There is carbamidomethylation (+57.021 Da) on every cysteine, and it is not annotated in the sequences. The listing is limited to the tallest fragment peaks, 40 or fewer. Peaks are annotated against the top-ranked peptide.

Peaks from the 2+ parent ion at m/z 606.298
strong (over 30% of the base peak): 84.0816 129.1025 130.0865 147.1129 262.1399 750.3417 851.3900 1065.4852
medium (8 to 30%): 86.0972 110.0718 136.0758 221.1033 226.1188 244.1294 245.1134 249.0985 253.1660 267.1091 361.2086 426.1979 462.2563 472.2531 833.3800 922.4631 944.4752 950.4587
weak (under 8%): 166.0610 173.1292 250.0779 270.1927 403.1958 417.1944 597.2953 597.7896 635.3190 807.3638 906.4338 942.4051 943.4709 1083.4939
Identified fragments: y1 +K at 147.11, y2 +D at 262.14, y3 +V at 361.21, y4 +T at 462.26, y8 at 942.41, b2 +LR at 270.19, b4 +SD at 472.25, b5 +Y at 635.32, b6 +D at 750.34, b7 +T at 851.39, b7++ at 426.20, b8 +V at 950.46, b9 +D at 1065.49, y1-H2O at 129.10, y1-NH3 at 130.09, y2-H2O at 244.13, y2-NH3 at 245.11, b2-NH3 at 253.17, b7-H2O at 833.38, b7-H2O++ at 417.19, a8 at 922.46, precursor-H2O++ at 597.30, precursor-NH3++ at 597.79, immonium K-NH3 at 84.08, immonium L/I at 86.10, immonium Y at 136.08
Sequence: LRSDYDTVDK (prob. 99%)
Modifications: none; Theoretical neutral mass: 1210.5830 Da; Matched intensity: 81%; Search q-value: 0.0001; Taxon: Myxococcus xanthus; Order not shown by the fragments: L1-R2, S3-D4

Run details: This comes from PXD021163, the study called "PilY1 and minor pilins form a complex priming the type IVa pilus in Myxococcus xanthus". Taxonomy: Myxococcus xanthus DK 1622. Experimental condition: strain: DK1622 derivative. The protease used was trypsin. The spectra were recorded on Q Exactive.